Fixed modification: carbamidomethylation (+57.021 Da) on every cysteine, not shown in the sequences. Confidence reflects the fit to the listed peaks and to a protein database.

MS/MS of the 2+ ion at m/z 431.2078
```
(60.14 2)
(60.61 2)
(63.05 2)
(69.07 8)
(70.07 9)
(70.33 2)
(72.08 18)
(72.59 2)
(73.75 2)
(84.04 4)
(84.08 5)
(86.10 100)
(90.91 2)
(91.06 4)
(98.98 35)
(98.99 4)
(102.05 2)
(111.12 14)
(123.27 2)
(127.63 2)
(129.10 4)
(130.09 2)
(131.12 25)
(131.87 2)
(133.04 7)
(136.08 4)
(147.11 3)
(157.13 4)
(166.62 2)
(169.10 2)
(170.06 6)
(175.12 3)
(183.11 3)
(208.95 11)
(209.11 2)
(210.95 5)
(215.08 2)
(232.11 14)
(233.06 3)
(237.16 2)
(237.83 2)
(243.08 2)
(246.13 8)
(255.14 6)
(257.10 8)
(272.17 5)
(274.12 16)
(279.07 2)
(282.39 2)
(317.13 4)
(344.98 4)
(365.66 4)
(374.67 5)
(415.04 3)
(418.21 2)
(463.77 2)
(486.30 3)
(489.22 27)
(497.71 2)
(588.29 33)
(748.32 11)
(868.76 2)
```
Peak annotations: P immonium at 70.07, V immonium at 72.08, L/I immonium at 86.10, C(cam) immonium at 133.04, y1 at 175.12, a2 at 246.13, y2-NH3 at 255.14, y2 at 272.17, b2 at 274.12, VCG internal at 317.13, y6++ at 374.67, y4 at 489.22, y5 at 588.29, y6 at 748.32
ID: ICVCGPR
P(correct): 0.99
Mods: only the fixed ones; Elemental formula: C34H60N12O10S2; Precursor mass error: +1.6 ppm; Bonds covered: 5 of 6; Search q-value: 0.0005

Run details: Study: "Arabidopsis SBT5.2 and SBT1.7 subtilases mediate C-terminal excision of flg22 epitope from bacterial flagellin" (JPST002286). Protease: trypsin. Spectra from Q Exactive, fragmentation method HCD.